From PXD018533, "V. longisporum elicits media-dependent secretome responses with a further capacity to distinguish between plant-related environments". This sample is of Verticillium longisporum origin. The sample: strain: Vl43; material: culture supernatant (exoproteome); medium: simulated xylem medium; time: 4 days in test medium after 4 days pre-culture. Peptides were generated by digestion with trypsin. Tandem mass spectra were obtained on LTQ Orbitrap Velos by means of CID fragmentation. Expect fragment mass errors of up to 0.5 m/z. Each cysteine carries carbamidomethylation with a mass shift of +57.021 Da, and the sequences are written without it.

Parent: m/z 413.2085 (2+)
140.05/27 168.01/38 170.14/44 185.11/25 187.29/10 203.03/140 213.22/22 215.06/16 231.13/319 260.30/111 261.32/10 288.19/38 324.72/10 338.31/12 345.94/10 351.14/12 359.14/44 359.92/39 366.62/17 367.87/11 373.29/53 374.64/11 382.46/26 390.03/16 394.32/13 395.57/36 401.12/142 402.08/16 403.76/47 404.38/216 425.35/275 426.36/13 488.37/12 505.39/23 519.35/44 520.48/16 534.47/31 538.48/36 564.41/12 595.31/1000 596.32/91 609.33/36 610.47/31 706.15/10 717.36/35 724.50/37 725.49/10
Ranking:
#1 TEGISYR, 99%
PTMs: none; Molecular formula: C35H56N10O13; Error: -0.5 ppm; Share of listed intensity explained: 78%; Bonds covered: 4 of 6; Measured neutral mass: 824.402 Da
Peak identities:
203.03 → a2
213.22 → b2-18
231.13 → b2
260.30 → a3
288.19 → b3
373.29 → a4
401.12 → b4
402.08 → b4 isotope
404.38 → p-18^2+
425.35 → y3
426.36 → y3 isotope
538.48 → y4
595.31 → y5
596.32 → y5 isotope
724.50 → y6
725.49 → y6 isotope